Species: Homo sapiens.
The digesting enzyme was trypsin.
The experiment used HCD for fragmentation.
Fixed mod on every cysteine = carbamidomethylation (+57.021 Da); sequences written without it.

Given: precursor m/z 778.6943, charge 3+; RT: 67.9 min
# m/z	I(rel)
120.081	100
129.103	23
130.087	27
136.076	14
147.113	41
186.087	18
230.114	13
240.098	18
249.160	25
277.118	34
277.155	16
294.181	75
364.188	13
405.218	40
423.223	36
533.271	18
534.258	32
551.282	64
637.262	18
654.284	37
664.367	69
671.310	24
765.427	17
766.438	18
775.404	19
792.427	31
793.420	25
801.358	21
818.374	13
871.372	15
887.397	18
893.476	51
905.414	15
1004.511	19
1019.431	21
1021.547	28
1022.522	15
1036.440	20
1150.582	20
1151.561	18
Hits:
* AGGANSNVFSMFEQ(deam)TQIQEFK (firm, 98%)
Error: -1.0 ppm | Matched intensity: 81% | Precursor neutral mass: 2333.061 Da
Peak assignments:
120.08  imm(F)
294.18  y2
664.37  y5
551.28  y4
893.48  y7
147.11  y1
405.22  y3-H2O
654.28  b8-NH3
423.22  y3
277.12  int(FE)
534.26  y4-NH3
792.43  y6
130.09  y1-NH3
671.31  b8
129.10  y1-H2O
801.36  b9-NH3
1019.43  b11-NH3
1036.44  b11
775.40  y6-NH3
1004.51  y8-H2O
1151.56  y9
533.27  y4-H2O
887.40  b10-H2O
186.09  b3
277.16  y2-NH3
905.41  b10
1022.52  y8
818.37  b9
230.11  int(TQ)